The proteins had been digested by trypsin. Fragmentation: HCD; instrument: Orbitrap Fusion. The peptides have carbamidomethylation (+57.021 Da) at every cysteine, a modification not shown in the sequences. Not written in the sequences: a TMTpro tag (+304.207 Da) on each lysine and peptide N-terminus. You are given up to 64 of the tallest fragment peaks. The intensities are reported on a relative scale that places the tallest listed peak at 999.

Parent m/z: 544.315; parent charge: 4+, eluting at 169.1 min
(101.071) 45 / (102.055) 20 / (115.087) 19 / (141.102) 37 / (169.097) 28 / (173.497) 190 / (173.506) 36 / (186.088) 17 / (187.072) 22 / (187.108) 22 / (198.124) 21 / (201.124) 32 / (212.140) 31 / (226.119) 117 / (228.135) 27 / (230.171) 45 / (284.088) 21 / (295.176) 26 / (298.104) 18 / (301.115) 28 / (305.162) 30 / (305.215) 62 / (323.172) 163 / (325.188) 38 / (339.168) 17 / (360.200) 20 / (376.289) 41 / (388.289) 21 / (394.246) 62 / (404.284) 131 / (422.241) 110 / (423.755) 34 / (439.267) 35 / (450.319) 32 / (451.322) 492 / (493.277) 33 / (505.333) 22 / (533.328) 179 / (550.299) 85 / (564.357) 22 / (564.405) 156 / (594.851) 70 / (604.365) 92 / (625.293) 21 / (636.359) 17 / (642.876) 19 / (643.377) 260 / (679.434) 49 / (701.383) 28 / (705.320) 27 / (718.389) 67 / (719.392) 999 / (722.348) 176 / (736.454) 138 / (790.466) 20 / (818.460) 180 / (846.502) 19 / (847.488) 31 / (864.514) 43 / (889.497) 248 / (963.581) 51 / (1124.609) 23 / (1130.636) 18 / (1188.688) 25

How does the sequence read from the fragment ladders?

Precursor m/z 544.315 at 4+ works out to 2173.231 Da neutral mass.

y series read C-terminus first; origin at water plus a proton (19.018):
y1 451.322: +432.304 = K(+304.21)
y2 564.405: +113.083 = L/I
y3 679.434: +115.029 = D
y4 736.454: +57.020 = G
y5 864.514: +128.060 = Q
y6 963.581: +99.067 = V
y8 1188.688: +225.107 = a gap (could be P + Q, in either order)
From the final y ion to the whole peptide (MH+): 985.55 = an open gap

Reading the b ions from the N-terminus, with a proton (1.007) as the start:
b1 404.284: +403.277 = V with the terminal +304.21
b2 533.328: +129.044 = E
b3 604.365: +71.037 = A
b4 719.392: +115.027 = D
b5 818.460: +99.068 = V
b6 889.497: +71.037 = A

Joining the ladders at b 889.497 and y 1188.688: 97.06 = P

Putting the steps together: VEADVAP{225.107}VQGDLK. This is not a full sequence. L stands for leucine or isoleucine, which have the same mass.

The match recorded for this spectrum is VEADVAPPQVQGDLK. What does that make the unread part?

PQ accounts for the 225.107 gap (calc. 225.111).
Whole peptide: calculated 2173.224 Da, measured 2173.231.

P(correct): 99%
Fragment assignments: [(719.392, "b4"), (451.322, "y1"), (643.377, "y9++"), (889.497, "b6"), (818.460, "b5"), (533.328, "b2"), (323.172, "int. PPQ"), (564.405, "y2"), (736.454, "y4"), (404.284, "b1"), (226.119, "int. PQ"), (422.241, "int. PPQV"), (604.365, "b3"), (550.299, "int. PPQVQ"), (594.851, "y8++"), (305.215, "cleaved tag"), (963.581, "y6"), (679.434, "y3"), (101.071, "imm Q"), (864.514, "y5"), (376.289, "a1"), (325.188, "int. PQV"), (141.102, "int. AP-CO"), (423.755, "y5-H2O++"), (847.488, "y5-NH3"), (701.383, "b4-H2O"), (301.115, "int. QGD"), (169.097, "int. AP"), (228.135, "int. QV"), (1188.688, "y8"), (187.072, "int. AD"), (505.333, "a2"), (198.124, "int. PQ-CO"), (625.293, "int. PQVQGD"), (790.466, "a5"), (102.055, "imm E"), (846.502, "y5-H2O"), (186.088, "int. QG")]